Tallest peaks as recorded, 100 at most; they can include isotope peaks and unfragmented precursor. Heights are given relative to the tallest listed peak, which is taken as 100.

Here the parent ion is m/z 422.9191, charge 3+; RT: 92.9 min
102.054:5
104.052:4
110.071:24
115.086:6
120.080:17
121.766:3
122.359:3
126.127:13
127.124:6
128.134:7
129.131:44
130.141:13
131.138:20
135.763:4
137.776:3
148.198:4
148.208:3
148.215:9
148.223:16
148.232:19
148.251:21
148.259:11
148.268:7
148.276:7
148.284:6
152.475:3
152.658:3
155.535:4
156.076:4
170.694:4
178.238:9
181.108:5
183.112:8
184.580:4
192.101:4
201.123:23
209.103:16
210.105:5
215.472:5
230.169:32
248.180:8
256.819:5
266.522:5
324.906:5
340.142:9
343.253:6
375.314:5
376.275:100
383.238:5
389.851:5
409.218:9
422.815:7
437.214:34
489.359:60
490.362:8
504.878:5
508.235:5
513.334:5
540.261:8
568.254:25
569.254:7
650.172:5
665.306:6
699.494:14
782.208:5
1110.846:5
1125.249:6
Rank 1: DLAHMPLLK[+229.1629] [0.98]
PTMs: a TMT 6/10/11-plex tag on K9 | Formula: C55[13C]4H100N13[15N]O14S | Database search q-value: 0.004 | Protein: Cytochrome P450 family 27 subfamily A member 1 (CYP27A1, A0ABI7YWZ8) | Neutral mass: 1265.735 Da | Order not fixed by the main ion series: D1-H4
Peaks accounted for: 376.275 y1; 489.359 y2; 699.494 y4; 437.214 b4; 568.254 b5; 665.306 b6; 201.123 a2; 409.218 a4; 540.261 a5; 181.108 internal AH-28; 209.103 internal AH; 340.142 internal AHM; 104.052 M immonium; 110.071 H immonium; 230.169 tag ion; 126.127 tag reporter; 127.124 tag reporter; 128.134 tag reporter; 129.131 tag reporter; 130.141 tag reporter; 131.138 tag reporter; 210.105 internal AH M+1; 490.362 y2 M+1; 569.254 b5 M+1

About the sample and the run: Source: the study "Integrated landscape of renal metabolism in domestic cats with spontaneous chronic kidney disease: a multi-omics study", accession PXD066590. The sample analysed here came from Felis catus. The sample: material: kidney cortex. Digested with trypsin. Instrument for these spectra: Orbitrap Fusion Lumos.